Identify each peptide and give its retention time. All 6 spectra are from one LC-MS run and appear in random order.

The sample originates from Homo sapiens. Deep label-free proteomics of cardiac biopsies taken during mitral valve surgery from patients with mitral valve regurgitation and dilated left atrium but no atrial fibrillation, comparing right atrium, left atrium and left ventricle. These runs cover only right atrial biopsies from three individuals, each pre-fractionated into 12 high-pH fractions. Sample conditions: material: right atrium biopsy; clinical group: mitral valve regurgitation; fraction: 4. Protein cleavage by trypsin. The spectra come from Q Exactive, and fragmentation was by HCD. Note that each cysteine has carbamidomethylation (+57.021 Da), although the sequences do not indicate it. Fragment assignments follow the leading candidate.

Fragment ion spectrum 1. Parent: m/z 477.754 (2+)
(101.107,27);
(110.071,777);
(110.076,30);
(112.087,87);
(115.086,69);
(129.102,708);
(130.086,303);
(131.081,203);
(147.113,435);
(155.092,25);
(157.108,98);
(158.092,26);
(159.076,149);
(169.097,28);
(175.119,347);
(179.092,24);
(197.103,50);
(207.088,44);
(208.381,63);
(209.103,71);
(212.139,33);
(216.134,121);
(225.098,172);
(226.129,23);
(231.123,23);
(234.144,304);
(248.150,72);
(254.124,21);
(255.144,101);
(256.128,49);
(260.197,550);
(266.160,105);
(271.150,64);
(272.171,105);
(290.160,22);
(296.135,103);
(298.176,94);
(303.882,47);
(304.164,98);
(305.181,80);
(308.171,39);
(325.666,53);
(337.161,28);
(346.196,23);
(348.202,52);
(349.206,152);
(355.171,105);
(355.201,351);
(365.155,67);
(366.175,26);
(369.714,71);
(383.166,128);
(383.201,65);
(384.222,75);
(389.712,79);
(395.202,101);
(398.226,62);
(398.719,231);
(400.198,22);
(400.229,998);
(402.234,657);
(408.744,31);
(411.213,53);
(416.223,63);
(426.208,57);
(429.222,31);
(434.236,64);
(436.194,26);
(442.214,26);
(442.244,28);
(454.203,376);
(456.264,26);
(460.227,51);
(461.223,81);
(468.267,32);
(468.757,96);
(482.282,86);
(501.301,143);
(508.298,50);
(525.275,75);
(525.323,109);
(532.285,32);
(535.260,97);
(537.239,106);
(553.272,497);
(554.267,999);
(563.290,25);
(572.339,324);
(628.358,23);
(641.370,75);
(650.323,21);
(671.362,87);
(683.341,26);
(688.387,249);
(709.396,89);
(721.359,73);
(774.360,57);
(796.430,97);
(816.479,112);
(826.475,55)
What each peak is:
- y1 +K, 147.11
- y2 +S, 234.14
- y3 +A, 305.18
- y4 +P, 402.23
- y5 +V, 501.30
- y6 +A, 572.34
- y7 +H, 709.40
- y7 2+, 355.20
- y8 +S, 796.43
- y8 2+, 398.72
- y9 2+ +A, 434.24
- b2 +SA, 159.08
- b4 +SH, 383.17
- b5 +A, 454.20
- b6 +V, 553.27
- b7 +P, 650.32
- b7 2+, 325.67
- b8 +A, 721.36
- y1-H2O, 129.10
- y1-NH3, 130.09
- y2-H2O, 216.13
- y4-H2O, 384.22
- y7-H2O 2+, 346.20
- y8-H2O 2+, 389.71
- b4-H2O, 365.16
- b5-H2O, 436.19
- b6-H2O, 535.26
- a2, 131.08
- a4, 355.17
- a5, 426.21
- a6, 525.28
- int. PA, 169.10
- int. SH-CO, 197.10
- int. SH-H2O, 207.09
- int. HA, 209.10
- int. SH, 225.10
- int. PAS, 256.13
- int. ASH, 296.14
- int. HAV, 308.17
- int. SHAV, 395.20
- imm. K, 101.11
- imm. H, 110.07
Suggested sequence: SASHAVPASK
Certainty: high, 99%
Lower-ranked matches: none in contention
Eluted at 5.7 min

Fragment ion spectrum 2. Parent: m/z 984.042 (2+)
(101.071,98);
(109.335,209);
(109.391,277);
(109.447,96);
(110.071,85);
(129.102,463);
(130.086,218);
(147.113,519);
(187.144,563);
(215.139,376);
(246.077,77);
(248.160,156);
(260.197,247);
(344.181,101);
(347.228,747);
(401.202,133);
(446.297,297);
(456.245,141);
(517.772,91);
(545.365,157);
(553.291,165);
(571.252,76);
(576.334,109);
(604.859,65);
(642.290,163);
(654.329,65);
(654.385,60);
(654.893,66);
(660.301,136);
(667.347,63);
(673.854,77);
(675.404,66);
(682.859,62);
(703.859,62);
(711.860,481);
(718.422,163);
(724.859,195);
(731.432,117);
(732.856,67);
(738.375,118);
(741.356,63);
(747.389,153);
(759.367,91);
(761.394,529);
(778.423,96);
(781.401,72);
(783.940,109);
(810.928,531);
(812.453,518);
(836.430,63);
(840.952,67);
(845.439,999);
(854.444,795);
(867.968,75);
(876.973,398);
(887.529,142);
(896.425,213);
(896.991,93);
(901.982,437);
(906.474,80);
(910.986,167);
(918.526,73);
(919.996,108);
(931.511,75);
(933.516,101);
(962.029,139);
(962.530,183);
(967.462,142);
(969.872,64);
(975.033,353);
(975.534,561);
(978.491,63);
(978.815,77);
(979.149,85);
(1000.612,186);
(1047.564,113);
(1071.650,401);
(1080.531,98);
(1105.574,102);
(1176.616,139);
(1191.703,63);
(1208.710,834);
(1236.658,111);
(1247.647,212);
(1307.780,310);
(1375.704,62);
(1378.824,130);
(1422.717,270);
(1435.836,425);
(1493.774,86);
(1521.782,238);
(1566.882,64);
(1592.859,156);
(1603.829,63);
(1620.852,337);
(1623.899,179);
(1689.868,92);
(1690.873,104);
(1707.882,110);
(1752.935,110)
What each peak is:
- y1 +K, 147.11
- y2 +I, 260.20
- y3 +S, 347.23
- y4 +V, 446.30
- y5 +V, 545.37
- y7 +GE, 731.43
- y8 +R, 887.53
- y9 +L, 1000.61
- y10 +A, 1071.65
- y11 +H, 1208.71
- y11 2+, 604.86
- y12 +V, 1307.78
- y13 +A, 1378.82
- y14 +G, 1435.84
- y14 2+, 718.42
- y15 +M, 1566.88
- y15 2+, 783.94
- y16 +G, 1623.90
- y16 2+, 812.45
- y17 +E, 1752.94
- y17 2+, 876.97
- y18 2+ +L, 933.52
- b2 +TL, 215.14
- b3 +E, 344.18
- b4 +G, 401.20
- b7 +MGA, 660.30
- b8 +V, 759.37
- b9 +H, 896.43
- b10 +A, 967.46
- b12 +LR, 1236.66
- b14 +GE, 1422.72
- b14 2+, 711.86
- b15 +V, 1521.78
- b15 2+, 761.39
- b16 +V, 1620.85
- b16 2+, 810.93
- b17 +S, 1707.88
- b17 2+, 854.44
- b18 2+ +I, 910.99
- y1-H2O, 129.10
- y1-NH3, 130.09
- y17-H2O 2+, 867.97
- b6-H2O, 571.25
- b7-H2O, 642.29
- b8-H2O, 741.36
- b16-NH3, 1603.83
- b17-H2O, 1689.87
- b17-H2O 2+, 845.44
- b18-H2O 2+, 901.98
- a2, 187.14
- a16, 1592.86
- parent-H2O 2+, 975.03
- parent-NH3 2+, 975.53
- imm. H, 110.07
- b17-H2O 13C, 1690.87
Suggested sequence: TLEGMGAVHALRGEVVSIK
Certainty: high, 99%
Lower-ranked matches: none in contention
Eluted at 43.9 min

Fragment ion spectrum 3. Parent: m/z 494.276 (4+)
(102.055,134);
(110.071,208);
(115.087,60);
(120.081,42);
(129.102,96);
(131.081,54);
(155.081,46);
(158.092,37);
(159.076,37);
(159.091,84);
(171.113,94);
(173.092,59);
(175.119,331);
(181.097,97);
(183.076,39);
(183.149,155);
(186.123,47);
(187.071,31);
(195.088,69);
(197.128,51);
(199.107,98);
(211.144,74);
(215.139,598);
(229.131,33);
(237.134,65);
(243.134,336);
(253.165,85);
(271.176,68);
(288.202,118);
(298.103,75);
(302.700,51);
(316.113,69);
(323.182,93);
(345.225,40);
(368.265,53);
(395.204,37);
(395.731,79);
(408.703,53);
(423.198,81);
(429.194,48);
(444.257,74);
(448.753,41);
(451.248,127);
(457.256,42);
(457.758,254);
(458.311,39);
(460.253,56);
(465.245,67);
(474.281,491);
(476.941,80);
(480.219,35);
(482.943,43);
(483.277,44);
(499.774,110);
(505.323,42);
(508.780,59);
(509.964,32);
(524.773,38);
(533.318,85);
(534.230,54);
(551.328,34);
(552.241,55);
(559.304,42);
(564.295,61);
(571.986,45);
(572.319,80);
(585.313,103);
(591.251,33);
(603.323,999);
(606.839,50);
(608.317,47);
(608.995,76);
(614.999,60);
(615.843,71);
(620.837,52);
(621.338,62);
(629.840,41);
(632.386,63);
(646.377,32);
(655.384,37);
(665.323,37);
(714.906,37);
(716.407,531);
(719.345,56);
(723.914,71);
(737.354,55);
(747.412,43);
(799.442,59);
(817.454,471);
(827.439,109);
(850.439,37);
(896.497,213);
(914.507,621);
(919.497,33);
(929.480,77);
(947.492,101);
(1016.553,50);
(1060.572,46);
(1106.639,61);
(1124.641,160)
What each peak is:
- y1 +R, 175.12
- y2 +L, 288.20
- y3 +W, 474.28
- y4 +E, 603.32
- y5 +I, 716.41
- y6 +T, 817.45
- y7 +P, 914.51
- y7 2+, 457.76
- y9 +PL, 1124.64
- y11 2+ +GK, 655.38
- y12 2+ +H, 723.91
- y12 3+, 482.94
- b2 +LE, 243.13
- b4 +AD, 429.19
- b6 +VH, 665.32
- b8 +GK, 850.44
- b9 +P, 947.49
- b10 +L, 1060.57
- b12 2+ +PT, 629.84
- y1-NH3, 158.09
- y2-NH3, 271.18
- y3-NH3, 457.26
- y3-NH3 2+, 229.13
- y4-H2O, 585.31
- y6-H2O, 799.44
- y7-H2O, 896.50
- y7-H2O 2+, 448.75
- y9-H2O, 1106.64
- y11-H2O 2+, 646.38
- y12-H2O 2+, 714.91
- b9-H2O, 929.48
- b9-H2O 2+, 465.25
- b12-H2O 2+, 620.84
- a2, 215.14
- a9, 919.50
- int. AD-CO, 159.08
- int. PT-CO, 171.11
- int. PT-H2O, 181.10
- int. PL-CO, 183.15
- int. GK, 186.12
- int. AD, 187.07
- int. HG, 195.09
- int. PT, 199.11
- int. PL, 211.14
- int. VH, 237.13
- int. EAD-H2O, 298.10
- int. EAD, 316.11
- int. HGK, 323.18
- int. ADVH, 423.20
- imm. E, 102.06
- imm. H, 110.07
- imm. W, 159.09
- y12 3+ 13C, 483.28
- b12-H2O 2+ 13C, 621.34
Suggested sequence: LEADVHGKPLPTIEWLR
Certainty: high, 99%
Lower-ranked matches: none in contention
Eluted at 49.2 min

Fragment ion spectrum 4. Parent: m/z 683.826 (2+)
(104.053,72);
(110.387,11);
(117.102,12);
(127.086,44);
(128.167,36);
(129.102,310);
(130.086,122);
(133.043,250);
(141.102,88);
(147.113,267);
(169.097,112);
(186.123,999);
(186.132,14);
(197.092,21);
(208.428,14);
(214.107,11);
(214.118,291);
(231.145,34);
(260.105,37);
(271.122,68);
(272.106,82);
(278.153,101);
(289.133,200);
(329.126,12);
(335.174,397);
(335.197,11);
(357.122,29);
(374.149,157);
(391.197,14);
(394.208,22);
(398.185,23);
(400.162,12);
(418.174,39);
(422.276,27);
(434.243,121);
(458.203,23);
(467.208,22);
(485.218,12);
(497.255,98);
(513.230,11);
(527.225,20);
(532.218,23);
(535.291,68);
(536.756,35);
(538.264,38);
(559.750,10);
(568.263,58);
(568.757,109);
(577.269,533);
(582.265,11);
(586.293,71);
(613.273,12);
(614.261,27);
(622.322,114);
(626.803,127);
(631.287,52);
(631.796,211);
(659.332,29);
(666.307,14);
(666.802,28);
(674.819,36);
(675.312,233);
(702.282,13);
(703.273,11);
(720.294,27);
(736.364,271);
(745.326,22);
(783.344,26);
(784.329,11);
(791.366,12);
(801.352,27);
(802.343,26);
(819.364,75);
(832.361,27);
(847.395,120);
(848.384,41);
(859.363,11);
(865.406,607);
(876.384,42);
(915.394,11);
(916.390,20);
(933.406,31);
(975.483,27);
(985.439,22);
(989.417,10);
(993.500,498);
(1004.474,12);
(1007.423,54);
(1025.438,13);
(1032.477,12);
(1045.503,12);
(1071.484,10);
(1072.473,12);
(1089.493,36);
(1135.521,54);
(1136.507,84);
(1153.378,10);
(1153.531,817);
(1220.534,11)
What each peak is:
- y1 +K, 147.11
- y2 +M, 278.15
- y3 +G, 335.17
- y4 +V, 434.24
- y5 +T, 535.29
- y6 +S, 622.32
- y7 +N, 736.36
- y8 +E, 865.41
- y9 +K, 993.50
- y9 2+, 497.26
- y10 +C, 1153.53
- y10 2+, 577.27
- y11 2+ +V, 626.80
- b2 +NV, 214.12
- b3 +C, 374.15
- b5 +KE, 631.29
- b6 +N, 745.33
- b7 +S, 832.36
- b8 +T, 933.41
- b8 2+, 467.21
- b9 +V, 1032.48
- b10 +G, 1089.49
- b11 +M, 1220.53
- y1-H2O, 129.10
- y1-NH3, 130.09
- y8-H2O, 847.40
- y8-NH3, 848.38
- y9-H2O, 975.48
- y10-H2O, 1135.52
- y10-NH3, 1136.51
- y10-H2O 2+, 568.26
- y10-NH3 2+, 568.76
- b2-NH3, 197.09
- b3-NH3, 357.12
- b4-NH3, 485.22
- b5-H2O, 613.27
- b5-NH3, 614.26
- b8-H2O, 915.39
- b8-NH3, 916.39
- b8-H2O 2+, 458.20
- b10-H2O, 1071.48
- b10-NH3, 1072.47
- a2, 186.12
- parent-H2O 2+, 674.82
- parent-NH3 2+, 675.31
- int. VC, 260.11
- int. CK, 289.13
- int. CKE-H2O, 400.16
- int. CKE, 418.17
- int. CKEN, 532.22
- imm. M, 104.05
- imm. C(cam), 133.04
Suggested sequence: NVCKENSTVGMK
Certainty: high, 99%
Lower-ranked matches: none in contention
Eluted at 10.4 min

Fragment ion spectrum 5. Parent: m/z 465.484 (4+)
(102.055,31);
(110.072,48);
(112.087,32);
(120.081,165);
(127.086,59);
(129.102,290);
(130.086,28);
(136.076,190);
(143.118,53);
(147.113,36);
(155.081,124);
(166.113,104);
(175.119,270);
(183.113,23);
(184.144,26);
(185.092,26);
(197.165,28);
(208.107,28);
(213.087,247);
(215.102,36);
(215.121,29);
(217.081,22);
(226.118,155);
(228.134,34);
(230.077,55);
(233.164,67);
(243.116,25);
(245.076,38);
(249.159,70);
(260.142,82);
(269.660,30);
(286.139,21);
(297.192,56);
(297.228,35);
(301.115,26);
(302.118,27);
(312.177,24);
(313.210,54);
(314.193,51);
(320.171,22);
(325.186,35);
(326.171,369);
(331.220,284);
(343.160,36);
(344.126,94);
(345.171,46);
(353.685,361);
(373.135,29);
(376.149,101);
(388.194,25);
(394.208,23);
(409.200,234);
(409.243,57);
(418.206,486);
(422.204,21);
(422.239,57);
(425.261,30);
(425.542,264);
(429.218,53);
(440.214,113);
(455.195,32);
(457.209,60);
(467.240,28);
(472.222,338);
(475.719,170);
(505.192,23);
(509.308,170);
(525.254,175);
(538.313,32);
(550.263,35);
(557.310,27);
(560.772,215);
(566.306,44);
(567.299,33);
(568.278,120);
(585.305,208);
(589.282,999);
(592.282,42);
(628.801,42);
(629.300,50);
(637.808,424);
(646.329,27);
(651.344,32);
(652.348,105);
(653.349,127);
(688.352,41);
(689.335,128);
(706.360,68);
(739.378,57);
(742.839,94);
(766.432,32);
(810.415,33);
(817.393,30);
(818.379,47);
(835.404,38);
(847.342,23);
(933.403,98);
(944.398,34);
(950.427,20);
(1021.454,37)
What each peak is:
- y1 +R, 175.12
- y2 +R, 331.22
- y2 2+, 166.11
- y5 +PYD, 706.36
- y5 2+, 353.69
- y6 +E, 835.40
- y6 2+, 418.21
- y7 +D, 950.43
- y7 2+, 475.72
- y8 2+ +V, 525.25
- y9 2+ +A, 560.77
- y10 2+ +G, 589.28
- y11 2+ +P, 637.81
- y11 3+, 425.54
- b2 +KM, 260.14
- b4 +PD, 472.22
- b5 +L, 585.31
- b7 +PG, 739.38
- b8 +A, 810.42
- y2-H2O, 313.21
- y2-NH3, 314.19
- y3-NH3, 429.22
- y4-NH3, 592.28
- y5-H2O, 688.35
- y5-NH3, 689.34
- y5-NH3 2+, 345.17
- y6-H2O, 817.39
- y6-NH3, 818.38
- y6-H2O 2+, 409.20
- y7-NH3, 933.40
- y11-H2O 2+, 628.80
- y11-NH3 2+, 629.30
- b2-NH3, 243.12
- b4-NH3, 455.20
- b5-H2O, 567.30
- b5-NH3, 568.28
- a5, 557.31
- int. PG-CO, 127.09
- int. PG, 155.08
- int. PD-CO, 185.09
- int. PD, 213.09
- int. VD, 215.10
- int. DE-CO, 217.08
- int. PGA, 226.12
- int. GAV, 228.13
- int. DE, 245.08
- int. AVD, 286.14
- int. PGAV, 325.19
- int. PDL, 326.17
- int. GAVD, 343.16
- int. MPD, 344.13
- int. PYD, 376.15
- int. PGAVD, 440.21
- int. MPDL, 457.21
- int. DEPY, 505.19
- imm. E, 102.06
- imm. R-NH3, 112.09
- imm. Y, 136.08
Suggested sequence: KMPDLPGAVDEPYDRR
Certainty: high, 99%
Lower-ranked matches: none in contention
Eluted at 34.5 min

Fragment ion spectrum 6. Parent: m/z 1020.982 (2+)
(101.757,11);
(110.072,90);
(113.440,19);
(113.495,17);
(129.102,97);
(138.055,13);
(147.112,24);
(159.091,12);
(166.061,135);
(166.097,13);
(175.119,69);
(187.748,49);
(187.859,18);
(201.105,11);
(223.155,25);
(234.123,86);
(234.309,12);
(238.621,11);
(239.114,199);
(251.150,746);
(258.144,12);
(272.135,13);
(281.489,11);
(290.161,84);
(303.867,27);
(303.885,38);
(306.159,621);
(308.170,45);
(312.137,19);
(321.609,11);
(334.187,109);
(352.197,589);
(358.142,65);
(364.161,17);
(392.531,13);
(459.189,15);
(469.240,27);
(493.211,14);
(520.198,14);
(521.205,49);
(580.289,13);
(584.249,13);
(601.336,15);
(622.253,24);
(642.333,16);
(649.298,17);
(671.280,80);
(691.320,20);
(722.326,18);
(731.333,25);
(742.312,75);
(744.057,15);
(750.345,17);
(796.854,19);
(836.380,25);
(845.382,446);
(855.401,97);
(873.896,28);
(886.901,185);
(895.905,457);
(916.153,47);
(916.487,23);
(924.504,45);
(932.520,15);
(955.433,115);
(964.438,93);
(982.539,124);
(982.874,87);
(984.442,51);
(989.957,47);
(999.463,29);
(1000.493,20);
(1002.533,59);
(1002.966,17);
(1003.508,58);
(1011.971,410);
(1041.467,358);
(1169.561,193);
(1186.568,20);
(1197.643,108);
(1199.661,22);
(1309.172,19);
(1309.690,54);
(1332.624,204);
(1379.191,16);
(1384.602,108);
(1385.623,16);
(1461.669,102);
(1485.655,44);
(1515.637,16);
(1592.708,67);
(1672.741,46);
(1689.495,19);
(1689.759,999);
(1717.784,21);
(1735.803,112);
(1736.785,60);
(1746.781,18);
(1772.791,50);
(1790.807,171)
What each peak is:
- y1 +R, 175.12
- y2 +M, 306.16
- y4 +YD, 584.25
- y5 +S, 671.28
- y6 +A, 742.31
- y7 +L, 855.40
- y8 +E, 984.44
- y9 +G, 1041.47
- y10 +K, 1169.56
- y11 +Y, 1332.62
- y12 +E, 1461.67
- y12 2+, 731.33
- y13 +M, 1592.71
- y13 2+, 796.85
- y14 +P, 1689.76
- y14 2+, 845.38
- y15 +T, 1790.81
- y15 2+, 895.91
- y16 2+ +H, 964.44
- b2 +IH, 251.15
- b3 +T, 352.20
- b5 +PM, 580.29
- b8 +EYK, 1000.49
- b15, 1735.80
- y12-H2O 2+, 722.33
- y14-NH3, 1672.74
- y14-H2O 2+, 836.38
- y15-H2O, 1772.79
- y15-H2O 2+, 886.90
- y16-H2O 2+, 955.43
- b3-H2O, 334.19
- b6-H2O, 691.32
- b15-H2O, 1717.78
- a2, 223.16
- parent-H2O 2+, 1011.97
- int. HT, 239.11
- int. PME, 358.14
- int. TPME, 459.19
- int. PMEY, 521.21
- int. PMEYK, 649.30
- imm. H, 110.07
Suggested sequence: IHTPMEYKGELASYDMR
Certainty: high, 99%
Lower-ranked matches: none in contention
Eluted at 38.7 min